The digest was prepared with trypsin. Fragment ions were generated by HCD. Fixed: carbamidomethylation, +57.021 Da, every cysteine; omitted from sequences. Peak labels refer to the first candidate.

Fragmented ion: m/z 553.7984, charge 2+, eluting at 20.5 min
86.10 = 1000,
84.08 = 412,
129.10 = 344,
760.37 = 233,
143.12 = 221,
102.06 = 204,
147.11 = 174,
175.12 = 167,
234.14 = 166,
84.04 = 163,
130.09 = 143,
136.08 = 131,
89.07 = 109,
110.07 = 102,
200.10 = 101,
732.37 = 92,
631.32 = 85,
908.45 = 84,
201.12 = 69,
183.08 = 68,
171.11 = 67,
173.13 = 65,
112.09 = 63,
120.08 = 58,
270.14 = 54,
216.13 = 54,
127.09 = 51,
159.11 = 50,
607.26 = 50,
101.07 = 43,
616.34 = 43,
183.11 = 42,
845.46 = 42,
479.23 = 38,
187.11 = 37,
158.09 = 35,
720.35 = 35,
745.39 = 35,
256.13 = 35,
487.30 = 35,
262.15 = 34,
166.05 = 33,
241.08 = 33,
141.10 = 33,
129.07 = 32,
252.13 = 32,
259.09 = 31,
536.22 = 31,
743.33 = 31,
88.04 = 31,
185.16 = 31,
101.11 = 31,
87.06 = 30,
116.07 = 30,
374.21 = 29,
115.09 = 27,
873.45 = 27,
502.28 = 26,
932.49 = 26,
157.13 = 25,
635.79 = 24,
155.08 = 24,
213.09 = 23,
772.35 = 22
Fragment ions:
y1: 147.11
y2: 234.14
b4: 502.28
b5: 631.32
b6: 760.37
b7: 873.45
y1-H2O: 129.10
y1-NH3: 130.09
y2-H2O: 216.13
b6-NH3: 743.33
a6: 732.37
a7: 845.46
Imm-E-H2O: 84.04
Imm-K-NH3: 84.08
Imm-L/I: 86.10
Imm-K: 101.11
Imm-E: 102.06
Imm-R-NH3: 112.09
Interpretation: RLTMEEISK
Conf.: 98%
Other possibilities: none
PTMs: none | Elemental formula: C46H83N13O16S | Calculated monoisotopic mass: 1105.5801 Da | Matched intensity: 58% | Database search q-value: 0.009 | Measured neutral mass: 1105.582 Da | Residues the ladder does not order: R1-M4
Probable second peptide in the scan: AQYEEIAQR [z=2] - y1 175.12, b2 200.10, y3 374.21, y4 487.30, y5 616.34, y6 745.39, y7 908.45